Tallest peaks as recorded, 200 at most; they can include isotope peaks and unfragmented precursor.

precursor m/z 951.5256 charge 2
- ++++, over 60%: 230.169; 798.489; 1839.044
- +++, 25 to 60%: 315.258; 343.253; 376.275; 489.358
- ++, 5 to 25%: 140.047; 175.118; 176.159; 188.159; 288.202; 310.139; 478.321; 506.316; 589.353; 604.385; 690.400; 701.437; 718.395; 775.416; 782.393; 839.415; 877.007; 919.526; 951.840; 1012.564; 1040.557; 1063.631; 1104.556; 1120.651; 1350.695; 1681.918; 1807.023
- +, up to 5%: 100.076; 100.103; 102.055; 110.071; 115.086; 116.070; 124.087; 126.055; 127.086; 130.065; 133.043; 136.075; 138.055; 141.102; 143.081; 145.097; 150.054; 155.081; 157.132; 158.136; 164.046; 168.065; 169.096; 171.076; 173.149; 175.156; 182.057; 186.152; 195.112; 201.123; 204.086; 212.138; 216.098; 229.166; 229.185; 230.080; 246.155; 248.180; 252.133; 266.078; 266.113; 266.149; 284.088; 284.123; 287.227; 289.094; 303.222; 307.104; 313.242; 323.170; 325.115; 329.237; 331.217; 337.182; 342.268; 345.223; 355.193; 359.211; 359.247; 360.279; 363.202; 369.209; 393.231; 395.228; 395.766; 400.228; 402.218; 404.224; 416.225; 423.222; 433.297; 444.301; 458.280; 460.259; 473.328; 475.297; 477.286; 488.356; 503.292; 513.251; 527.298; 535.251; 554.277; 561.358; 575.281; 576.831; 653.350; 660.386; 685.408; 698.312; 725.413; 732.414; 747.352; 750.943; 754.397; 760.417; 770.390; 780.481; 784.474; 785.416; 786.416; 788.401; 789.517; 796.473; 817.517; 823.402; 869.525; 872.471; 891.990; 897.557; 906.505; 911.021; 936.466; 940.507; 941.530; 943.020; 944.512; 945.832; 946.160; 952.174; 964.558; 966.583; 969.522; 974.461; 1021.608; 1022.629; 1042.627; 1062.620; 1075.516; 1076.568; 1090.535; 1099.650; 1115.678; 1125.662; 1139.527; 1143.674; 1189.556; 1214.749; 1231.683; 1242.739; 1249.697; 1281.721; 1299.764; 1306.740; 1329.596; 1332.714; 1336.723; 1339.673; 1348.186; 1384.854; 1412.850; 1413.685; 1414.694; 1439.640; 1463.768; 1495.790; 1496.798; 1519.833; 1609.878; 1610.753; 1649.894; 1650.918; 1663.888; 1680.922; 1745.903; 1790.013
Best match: [+229.1629]-IYM[+15.9949]EGPPAPPDIK[+229.1629]
Estimated confidence: 0.99
Elemental formula: C82[13C]8H142N16[15N]2O24S
Calculated mass: 1901.0374 Da
Error: -0.4 ppm
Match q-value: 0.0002
Measured neutral mass: 1901.037 Da
Peak identities:
m/z 230.169: intact tag
m/z 798.489: y5
m/z 489.358: y2
m/z 343.253: b1
m/z 376.275: y1
m/z 315.258: a1
m/z 775.416: b5-CH4SO
m/z 1063.631: y8
m/z 506.316: b2
m/z 478.321: a2
m/z 718.395: b4-CH4SO
m/z 1040.557: b8-CH4SO
m/z 919.526: precursor-CH4SO²⁺
m/z 589.353: b3-CH4SO
m/z 701.437: y4
m/z 839.415: b5
m/z 1120.651: y9
m/z 782.393: b4
m/z 310.139: int PPD
m/z 1104.556: b8
m/z 604.385: y3
m/z 872.471: b6-CH4SO
m/z 966.583: y7
m/z 136.075: imm Y
m/z 575.281: int PPAPPD
m/z 653.350: b3
m/z 869.525: y6
m/z 266.149: int PPA
m/z 423.222: int PPDI
m/z 754.397: a4
m/z 1076.568: a8
m/z 252.133: int GPP
m/z 1495.790: y12-CH4SO
m/z 1231.683: y10-H2O
m/z 780.481: y5-H2O
m/z 284.123: int EGP
m/z 1413.685: b11
m/z 936.466: b6
m/z 102.055: imm E
m/z 323.170: int GPPA
m/z 359.247: y1-NH3
m/z 1249.697: y10
m/z 969.522: b7-CH4SO
m/z 363.202: int PPAP
m/z 266.113: int EGP-H2O

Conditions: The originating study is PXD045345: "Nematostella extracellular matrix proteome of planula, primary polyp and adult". Origin (species): Nematostella vectensis. Sample details: material: decellularized mesoglea (extracellular matrix). The proteins underwent trypsin digestion. The data come from Q Exactive.